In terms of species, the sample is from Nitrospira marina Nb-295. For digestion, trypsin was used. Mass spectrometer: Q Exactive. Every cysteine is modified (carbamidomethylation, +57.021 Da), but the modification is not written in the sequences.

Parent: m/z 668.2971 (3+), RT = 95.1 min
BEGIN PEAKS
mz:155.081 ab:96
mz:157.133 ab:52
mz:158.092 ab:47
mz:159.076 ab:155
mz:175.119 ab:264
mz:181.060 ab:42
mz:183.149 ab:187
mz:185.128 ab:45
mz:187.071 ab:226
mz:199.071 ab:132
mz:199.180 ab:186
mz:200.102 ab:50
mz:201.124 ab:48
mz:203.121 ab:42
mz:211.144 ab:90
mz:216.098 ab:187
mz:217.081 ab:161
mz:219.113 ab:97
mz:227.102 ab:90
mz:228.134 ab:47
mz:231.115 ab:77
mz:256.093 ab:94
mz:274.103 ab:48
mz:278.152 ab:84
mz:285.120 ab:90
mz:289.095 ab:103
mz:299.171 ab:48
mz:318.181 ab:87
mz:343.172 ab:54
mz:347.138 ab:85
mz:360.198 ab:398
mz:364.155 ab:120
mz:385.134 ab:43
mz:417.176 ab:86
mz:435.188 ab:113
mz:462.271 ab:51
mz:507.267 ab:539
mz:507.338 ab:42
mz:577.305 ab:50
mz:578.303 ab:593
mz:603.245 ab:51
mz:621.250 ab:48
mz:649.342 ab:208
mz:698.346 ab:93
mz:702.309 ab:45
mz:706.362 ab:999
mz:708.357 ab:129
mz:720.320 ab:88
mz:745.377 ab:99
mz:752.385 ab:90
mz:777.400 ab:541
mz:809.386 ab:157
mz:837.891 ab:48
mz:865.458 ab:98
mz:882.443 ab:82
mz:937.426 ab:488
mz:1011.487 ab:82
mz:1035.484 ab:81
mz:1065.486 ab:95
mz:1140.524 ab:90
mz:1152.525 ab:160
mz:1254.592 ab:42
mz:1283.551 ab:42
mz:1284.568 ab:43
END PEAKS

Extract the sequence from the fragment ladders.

Taking the precursor at m/z 668.2971 with its charge of 3+, we get a neutral mass of 2001.869 Da.

The y ions, taken from the C-terminus, build up from water plus a proton (19.018):
y1 175.119: +156.101 = R
y? 360.198: +185.079 = possibly A + N, or G + Q (order not shown)
y? 507.267: +147.069 = F
y? 578.303: +71.036 = A
y? 649.342: +71.039 = A
y? 706.362: +57.020 = G
y? 777.400: +71.038 = A
y? 937.426: +160.026 = C(+57.02)
y? 1065.486: +128.060 = Q
y? 1152.525: +87.039 = S
y? 1283.551: +131.026 = M
MH+ exceeds the last y ion by 719.33, corresponding to an open gap

The b-ion series, read from the N-terminus, with a start of 1.007 (one proton):
b? 187.071: +186.064 = possibly W, or A + D, or E + G (order not shown)
b? 274.103: +87.032 = S
b? 621.250: +347.147 = an open gap
b? 720.320: +99.070 = V

From these steps alone: [186.064]S[347.147]VMSQCAGAAF[185.079]R.

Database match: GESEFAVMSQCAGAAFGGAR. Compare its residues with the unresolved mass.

186.064: GE, 186.064 by calculation
347.147: EFA, 347.148 by calculation
185.079: GGA, 185.080 by calculation
Whole peptide: calculated 2001.867 Da, measured 2001.869.

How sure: almost certain
Fragment matches:
| m/z | ion |
|---|---|
| 706.362 | y8 |
| 578.303 | y6 |
| 777.400 | y9 |
| 507.267 | y5 |
| 937.426 | y10 |
| 360.198 | y4 |
| 175.119 | y1 |
| 187.071 | b2 |
| 649.342 | y7 |
| 216.098 | SQ internal |
| 217.081 | ES internal |
| 1152.525 | y12 |
| 159.076 | a2 |
| 199.071 | ES-H2O internal |
| 435.188 | SEFA internal |
| 289.095 | QC internal |
| 219.113 | FA internal |
| 1065.486 | y11 |
| 256.093 | b3-H2O |
| 720.320 | b7 |
| 318.181 | FAV internal |
| 347.138 | MSQ internal |
| 231.115 | VM internal |
| 343.172 | y4-NH3 |
| 603.245 | b6-H2O |
| 200.102 | AGA internal |
| 621.250 | b6 |
| 274.103 | b3 |
| 158.092 | y1-NH3 |
| 702.309 | b7-H2O |
| 385.134 | b4-H2O |
| 203.121 | VM-CO internal |
| 1283.551 | y13 |